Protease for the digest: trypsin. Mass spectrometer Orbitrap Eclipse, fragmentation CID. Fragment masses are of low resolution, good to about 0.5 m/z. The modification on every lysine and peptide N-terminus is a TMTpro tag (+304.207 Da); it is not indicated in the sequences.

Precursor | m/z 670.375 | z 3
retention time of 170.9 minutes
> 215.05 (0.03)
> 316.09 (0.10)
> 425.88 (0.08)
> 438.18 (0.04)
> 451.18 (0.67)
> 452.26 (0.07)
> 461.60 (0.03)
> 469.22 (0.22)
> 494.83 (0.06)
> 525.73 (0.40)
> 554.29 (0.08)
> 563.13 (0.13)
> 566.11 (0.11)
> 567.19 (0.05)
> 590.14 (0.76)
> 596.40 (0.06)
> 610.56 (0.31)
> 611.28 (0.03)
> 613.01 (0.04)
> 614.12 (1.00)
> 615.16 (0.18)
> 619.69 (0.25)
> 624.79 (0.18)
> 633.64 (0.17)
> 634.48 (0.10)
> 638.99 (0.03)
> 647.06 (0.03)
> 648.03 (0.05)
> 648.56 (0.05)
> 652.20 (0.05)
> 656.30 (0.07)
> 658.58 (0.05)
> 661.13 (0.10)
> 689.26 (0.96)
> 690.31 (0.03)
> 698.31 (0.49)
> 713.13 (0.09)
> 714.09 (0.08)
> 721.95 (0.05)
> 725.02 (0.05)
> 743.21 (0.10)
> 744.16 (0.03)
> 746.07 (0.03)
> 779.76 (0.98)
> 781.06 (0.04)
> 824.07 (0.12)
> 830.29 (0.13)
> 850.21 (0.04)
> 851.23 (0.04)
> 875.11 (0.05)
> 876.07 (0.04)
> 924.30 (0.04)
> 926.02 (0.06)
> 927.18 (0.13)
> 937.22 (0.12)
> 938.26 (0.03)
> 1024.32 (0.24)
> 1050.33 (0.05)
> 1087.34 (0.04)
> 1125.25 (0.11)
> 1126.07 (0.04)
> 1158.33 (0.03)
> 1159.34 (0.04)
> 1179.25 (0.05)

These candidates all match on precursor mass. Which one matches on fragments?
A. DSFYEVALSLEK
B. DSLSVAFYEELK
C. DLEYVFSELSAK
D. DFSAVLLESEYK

D, namely DFSAVLLESEYK. Matching the b and y ions to the spectrum gives 2 for A, 4 for B, 6 for C and 11 for D.

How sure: very strong
What each peak is: y1 (451.18), y1 isotope (452.26), b6^2+ (469.22), b7^2+ (525.73), b8^2+ (590.14), y2 (614.12), y2 isotope (615.16), b9-H2O^2+ (624.79), b9^2+ or y8-H2O^2+ (633.64), b10-H2O^2+ (689.26), b10^2+ (698.31), y10-H2O^2+ or y10-NH3^2+ (713.13), y10^2+ (721.95), y3 (743.21), y3 isotope (744.16), b11^2+ (779.76), b5 (824.07), y4 (830.29), b6 (937.22), b6 isotope (938.26), b7 (1050.33)